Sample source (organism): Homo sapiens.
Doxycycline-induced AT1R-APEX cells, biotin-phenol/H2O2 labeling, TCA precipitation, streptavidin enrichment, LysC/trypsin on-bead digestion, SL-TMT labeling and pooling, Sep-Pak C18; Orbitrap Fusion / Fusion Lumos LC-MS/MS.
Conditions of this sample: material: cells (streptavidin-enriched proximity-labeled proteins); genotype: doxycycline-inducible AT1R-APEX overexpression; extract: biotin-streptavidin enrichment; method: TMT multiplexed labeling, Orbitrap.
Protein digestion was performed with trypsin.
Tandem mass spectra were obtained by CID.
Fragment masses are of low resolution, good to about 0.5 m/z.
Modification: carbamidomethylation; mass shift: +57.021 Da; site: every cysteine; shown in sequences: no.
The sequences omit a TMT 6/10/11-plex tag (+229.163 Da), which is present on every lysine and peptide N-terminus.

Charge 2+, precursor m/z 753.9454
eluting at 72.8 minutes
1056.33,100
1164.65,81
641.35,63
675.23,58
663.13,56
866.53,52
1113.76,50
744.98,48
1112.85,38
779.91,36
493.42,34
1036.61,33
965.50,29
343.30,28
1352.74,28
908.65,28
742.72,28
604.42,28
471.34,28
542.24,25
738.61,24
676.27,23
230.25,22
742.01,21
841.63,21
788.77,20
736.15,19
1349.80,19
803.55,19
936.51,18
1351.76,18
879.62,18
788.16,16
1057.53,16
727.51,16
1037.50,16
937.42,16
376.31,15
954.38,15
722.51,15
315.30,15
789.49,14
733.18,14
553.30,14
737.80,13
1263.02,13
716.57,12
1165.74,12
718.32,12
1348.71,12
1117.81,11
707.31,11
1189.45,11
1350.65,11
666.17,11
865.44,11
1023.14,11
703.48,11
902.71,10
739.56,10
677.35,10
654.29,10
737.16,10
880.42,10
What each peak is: 315.30 a1, 343.30 b1, 471.34 b2, 542.24 b3, 553.30 y5, 641.35 b4, 744.98 parent-H2O(2+), 841.63 b6, 866.53 y8, 965.50 y9, 1036.61 y10, 1037.50 y10 13C, 1117.81 b8, 1164.65 y11, 1165.74 y11 13C
Peptide: IQAVLSLYASGR (0.99)
Modified residues: only the fixed ones
Matched intensity: 31%
Backbone bonds with an ion: 7 of 11
Precursor neutral mass: 1505.876 Da
Stretches of unproven order: L5-S6, A9-R12